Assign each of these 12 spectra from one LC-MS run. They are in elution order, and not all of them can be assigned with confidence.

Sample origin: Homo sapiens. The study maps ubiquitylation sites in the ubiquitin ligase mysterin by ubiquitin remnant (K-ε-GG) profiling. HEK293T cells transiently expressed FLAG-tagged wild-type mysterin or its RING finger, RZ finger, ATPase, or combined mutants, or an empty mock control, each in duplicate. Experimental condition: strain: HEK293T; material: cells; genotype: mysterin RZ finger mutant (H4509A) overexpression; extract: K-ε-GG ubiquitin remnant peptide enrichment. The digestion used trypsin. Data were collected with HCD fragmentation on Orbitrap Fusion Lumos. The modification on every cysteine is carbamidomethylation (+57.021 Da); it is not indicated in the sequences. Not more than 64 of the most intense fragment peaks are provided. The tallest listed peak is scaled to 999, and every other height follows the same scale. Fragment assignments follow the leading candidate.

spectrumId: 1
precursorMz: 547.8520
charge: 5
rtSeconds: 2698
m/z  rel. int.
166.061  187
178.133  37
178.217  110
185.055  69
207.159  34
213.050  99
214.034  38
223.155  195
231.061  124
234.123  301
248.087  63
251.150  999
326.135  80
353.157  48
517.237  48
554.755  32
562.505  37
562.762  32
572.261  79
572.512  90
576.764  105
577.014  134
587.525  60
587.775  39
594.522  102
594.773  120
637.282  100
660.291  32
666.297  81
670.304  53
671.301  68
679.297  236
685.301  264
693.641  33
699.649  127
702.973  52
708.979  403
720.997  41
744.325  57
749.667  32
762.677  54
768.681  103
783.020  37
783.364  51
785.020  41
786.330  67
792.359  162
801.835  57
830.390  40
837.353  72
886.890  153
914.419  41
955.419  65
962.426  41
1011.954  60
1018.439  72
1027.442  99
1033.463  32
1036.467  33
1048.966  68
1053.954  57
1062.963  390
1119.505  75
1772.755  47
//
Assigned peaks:
248.087	y2
251.150	b2
1036.467	b8
962.426	b16 2+
1011.954	b17 2+
749.667	b19 3+
768.681	b20 3+
792.359	b21 3+
231.061	y2-NH3
223.155	a2
353.157	internal-HSGA
671.301	internal-PESK[+114.0429]D
786.330	internal-PESK[+114.0429]DD
Candidate sequences:
#1 LHPESK[+114.0429]DDKHGSYEDAVHSGALND - 0.80
#2 LHPESKDDK[+114.0429]HGSYEDAVHSGALND - 0.10
Taxon: Homo sapiens; Neutral mass: 2734.224 Da

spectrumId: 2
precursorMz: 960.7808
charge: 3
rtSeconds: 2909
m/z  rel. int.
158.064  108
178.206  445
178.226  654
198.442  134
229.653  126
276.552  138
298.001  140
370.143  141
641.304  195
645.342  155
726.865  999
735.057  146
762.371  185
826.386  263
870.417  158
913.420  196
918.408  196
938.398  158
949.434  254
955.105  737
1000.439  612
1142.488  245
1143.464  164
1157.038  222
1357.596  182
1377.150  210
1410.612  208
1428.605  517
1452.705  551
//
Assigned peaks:
641.304	y5
826.386	y7
913.420	y8
1000.439	y9
1452.705	y12
726.865	y12 2+
762.371	y13 2+
1142.488	b10
1357.596	b13
1428.605	b14
1410.612	b14-H2O
955.105	precursor-NH3 3+
Candidate sequences:
#1 KPEDVLDDDDAGSAPLK[+114.0429]SSGQHQNDK - 0.90
Formula: C117H186N36O49; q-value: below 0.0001; Taxon: Homo sapiens; Neutral mass: 2879.321 Da; Order not shown by the fragments: K1-D10, A11-S13, P15-K17, G20-Q21, H22-K26

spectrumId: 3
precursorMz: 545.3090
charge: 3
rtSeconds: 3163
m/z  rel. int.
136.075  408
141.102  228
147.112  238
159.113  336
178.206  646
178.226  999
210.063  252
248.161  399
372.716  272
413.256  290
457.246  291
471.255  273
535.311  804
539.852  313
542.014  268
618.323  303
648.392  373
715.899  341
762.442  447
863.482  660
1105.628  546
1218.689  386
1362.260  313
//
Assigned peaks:
147.112	y1
248.161	y2
535.311	y5
648.392	y6
762.442	y7
863.482	y8
1105.628	y9
1218.689	y10
372.716	y7-H2O 2+
715.899	y12-NH3 2+
159.113	a2
Candidate sequences:
#1 VSTQLK[+114.0429]TNLTSVTK - 0.99
Formula: C69H124N20O25; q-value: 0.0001; Taxon: Homo sapiens; Neutral mass: 1632.905 Da; Order not shown by the fragments: V1-Q4, T10-V12

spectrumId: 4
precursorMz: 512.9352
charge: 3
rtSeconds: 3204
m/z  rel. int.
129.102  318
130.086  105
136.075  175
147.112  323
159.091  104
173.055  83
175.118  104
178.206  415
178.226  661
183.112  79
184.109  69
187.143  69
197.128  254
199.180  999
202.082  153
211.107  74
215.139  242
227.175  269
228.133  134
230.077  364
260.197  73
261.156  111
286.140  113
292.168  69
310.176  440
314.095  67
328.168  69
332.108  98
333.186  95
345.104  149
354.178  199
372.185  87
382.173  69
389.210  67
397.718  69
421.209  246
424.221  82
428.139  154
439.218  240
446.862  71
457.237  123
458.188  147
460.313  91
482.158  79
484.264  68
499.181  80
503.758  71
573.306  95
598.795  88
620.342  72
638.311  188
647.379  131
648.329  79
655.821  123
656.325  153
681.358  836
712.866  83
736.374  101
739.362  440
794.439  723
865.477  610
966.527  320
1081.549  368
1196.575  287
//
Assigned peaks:
147.112	y1
310.176	y2
439.218	y3
681.358	y4
794.439	y5
397.718	y5 2+
865.477	y6
966.527	y7
1081.549	y8
1196.575	y9
598.795	y9 2+
655.821	y10 2+
227.175	b2
129.102	y1-H2O
130.086	y1-NH3
292.168	y2-H2O
421.209	y3-H2O
211.107	y3-H2O 2+
389.210	y5-NH3 2+
199.180	a2
202.082	internal-ND-CO
228.133	internal-LN
230.077	internal-ND
332.108	internal-DDT
345.104	internal-NDD
354.178	internal-K[+114.0429]E-H2O
372.185	internal-K[+114.0429]E
458.188	internal-LNDD
136.075	Imm-Y
656.325	y10 2+ isotope
Candidate sequences:
#1 ILNDDTALK[+114.0429]EYK - 0.99
Formula: C67H109N17O24; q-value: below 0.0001; Taxon: Homo sapiens; Neutral mass: 1535.784 Da; Order not shown by the fragments: none

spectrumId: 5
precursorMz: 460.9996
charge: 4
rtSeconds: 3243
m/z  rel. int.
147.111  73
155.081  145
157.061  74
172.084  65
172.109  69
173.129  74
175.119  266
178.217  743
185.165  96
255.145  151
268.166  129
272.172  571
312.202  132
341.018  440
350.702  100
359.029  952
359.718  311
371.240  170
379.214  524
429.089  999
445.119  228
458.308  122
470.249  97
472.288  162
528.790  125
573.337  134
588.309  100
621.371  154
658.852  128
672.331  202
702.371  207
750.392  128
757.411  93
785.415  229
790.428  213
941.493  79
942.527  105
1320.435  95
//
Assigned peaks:
175.119	y1
272.172	y2
371.240	y3
472.288	y4
573.337	y5
528.790	y10 2+
672.331	b5
785.415	b6
470.249	b8 2+
255.145	y2-NH3
268.166	internal-IPG
Candidate sequences:
#1 KGEK[+114.0429]DIPGLTDTTVPR - 0.55
#2 K[+114.0429]GEKDIPGLTDTTVPR - 0.45
Taxon: Homo sapiens; Neutral mass: 1839.969 Da

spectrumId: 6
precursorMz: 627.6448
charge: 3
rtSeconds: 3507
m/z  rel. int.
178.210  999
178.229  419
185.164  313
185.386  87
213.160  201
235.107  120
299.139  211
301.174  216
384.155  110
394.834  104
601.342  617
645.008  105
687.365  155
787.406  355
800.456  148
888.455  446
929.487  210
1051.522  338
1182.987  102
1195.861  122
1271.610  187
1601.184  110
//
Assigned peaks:
601.342	y4
301.174	y4 2+
787.406	y6
888.455	y7
1051.522	y8
1271.610	y10
213.160	b2
185.164	a2
235.107	internal-YA
384.155	internal-YGY
Candidate sequences:
#1 VLYAYGYYTGEPSK[+114.0429]R - 0.90
Formula: C87H125N21O26; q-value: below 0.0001; Taxon: Homo sapiens; Neutral mass: 1879.913 Da; Order not shown by the fragments: V1-L2, Y3-Y5, G6-Y7, G10-E11, P12-R15

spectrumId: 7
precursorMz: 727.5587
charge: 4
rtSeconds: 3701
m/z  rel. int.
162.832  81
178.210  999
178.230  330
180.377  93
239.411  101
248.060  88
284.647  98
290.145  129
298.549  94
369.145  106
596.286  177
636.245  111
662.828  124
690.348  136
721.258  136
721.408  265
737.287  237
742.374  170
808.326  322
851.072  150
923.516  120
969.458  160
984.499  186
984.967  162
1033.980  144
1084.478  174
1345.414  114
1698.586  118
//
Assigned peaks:
290.145	y2
636.245	y5
737.287	y6
808.326	y7
1084.478	y9
369.145	b4
596.286	b6
Candidate sequences:
#1 SHSGNISCMDFSSNGK[+114.0429]YLATCADDR - 0.90
Formula: C116H179N37O45S3; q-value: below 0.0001; Taxon: Homo sapiens; Neutral mass: 2906.206 Da; Order not shown by the fragments: S1-G4, N5-I6, S7-K16, Y17-L18, C21-D23, D24-R25

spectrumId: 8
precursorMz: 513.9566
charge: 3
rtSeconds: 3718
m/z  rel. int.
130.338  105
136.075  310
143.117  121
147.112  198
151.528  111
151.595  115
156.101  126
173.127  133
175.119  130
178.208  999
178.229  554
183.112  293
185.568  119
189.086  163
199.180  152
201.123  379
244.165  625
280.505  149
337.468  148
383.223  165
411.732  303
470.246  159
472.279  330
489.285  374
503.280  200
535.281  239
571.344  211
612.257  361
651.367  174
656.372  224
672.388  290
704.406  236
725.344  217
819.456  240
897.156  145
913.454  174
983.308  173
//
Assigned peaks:
147.112	y1
244.165	y2
472.279	y4
571.344	y5
672.388	y6
819.456	y7
656.372	y10 2+
201.123	a2
Candidate sequences:
#1 EVLHK[+114.0429]FTVDLPK - 0.99
Formula: C71H114N18O20; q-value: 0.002; Taxon: Homo sapiens; Neutral mass: 1538.848 Da; Order not shown by the fragments: E1-V2, L3-K5, D9-L10

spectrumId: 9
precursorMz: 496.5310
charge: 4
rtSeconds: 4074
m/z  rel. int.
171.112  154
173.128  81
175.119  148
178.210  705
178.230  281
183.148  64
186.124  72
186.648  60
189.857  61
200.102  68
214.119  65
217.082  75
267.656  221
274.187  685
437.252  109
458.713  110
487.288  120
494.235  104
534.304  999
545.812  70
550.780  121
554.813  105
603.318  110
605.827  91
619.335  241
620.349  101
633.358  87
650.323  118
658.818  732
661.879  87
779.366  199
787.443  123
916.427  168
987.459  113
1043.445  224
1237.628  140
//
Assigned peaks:
175.119	y1
437.252	y3
534.304	y4
267.656	y4 2+
554.813	b9 2+
619.335	b10 2+
545.812	b9-H2O 2+
Candidate sequences:
#1 K[+114.0429]NANKPLLDEIVPVYR - 0.65
#2 KNANK[+114.0429]PLLDEIVPVYR - 0.25
Taxon: Homo sapiens; Neutral mass: 1982.095 Da

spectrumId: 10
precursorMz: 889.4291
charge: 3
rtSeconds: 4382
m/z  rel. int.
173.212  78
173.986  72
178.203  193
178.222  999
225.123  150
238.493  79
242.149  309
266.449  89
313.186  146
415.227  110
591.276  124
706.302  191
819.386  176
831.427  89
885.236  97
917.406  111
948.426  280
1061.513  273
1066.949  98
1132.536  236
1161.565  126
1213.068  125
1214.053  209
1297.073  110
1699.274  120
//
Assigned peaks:
591.276	y5
706.302	y6
819.386	y7
948.426	y8
1061.513	y9
1132.536	y10
1213.068	y21 2+
242.149	b2
313.186	b3
225.123	b2-NH3
Candidate sequences:
#1 LQAFSAAIESCNK[+114.0429]ALELDSNNEK - 0.90
Formula: C111H180N32O42S; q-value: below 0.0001; Taxon: Homo sapiens; Neutral mass: 2665.265 Da; Order not shown by the fragments: L1-Q2, F4-K13, S19-K23

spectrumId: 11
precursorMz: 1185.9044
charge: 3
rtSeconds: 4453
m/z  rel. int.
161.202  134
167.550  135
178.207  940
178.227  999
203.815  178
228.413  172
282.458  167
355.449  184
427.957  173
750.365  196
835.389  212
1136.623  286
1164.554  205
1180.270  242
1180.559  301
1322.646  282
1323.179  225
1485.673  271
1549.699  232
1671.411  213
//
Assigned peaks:
835.389	y8
1164.554	y21 2+
1549.699	y27 2+
750.365	b6
Candidate sequences:
#1 KSEIEYYAMLAK[+114.0429]TGVHHYSGNNIELGTACGK - 0.50
Neutral mass: 3554.691 Da

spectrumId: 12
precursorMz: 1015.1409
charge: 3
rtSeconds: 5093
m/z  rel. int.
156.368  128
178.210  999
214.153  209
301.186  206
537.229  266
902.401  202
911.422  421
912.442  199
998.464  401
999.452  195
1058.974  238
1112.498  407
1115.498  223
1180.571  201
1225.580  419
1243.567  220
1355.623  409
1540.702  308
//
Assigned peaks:
301.186	y3
911.422	y9
1112.498	y11
1225.580	y12
1540.702	y14
1115.498	b10-NH3
214.153	a2
Candidate sequences:
#1 QLENSLNEFGEK[+114.0429]WELNSGDGAFYGPK - 0.60
Neutral mass: 3042.401 Da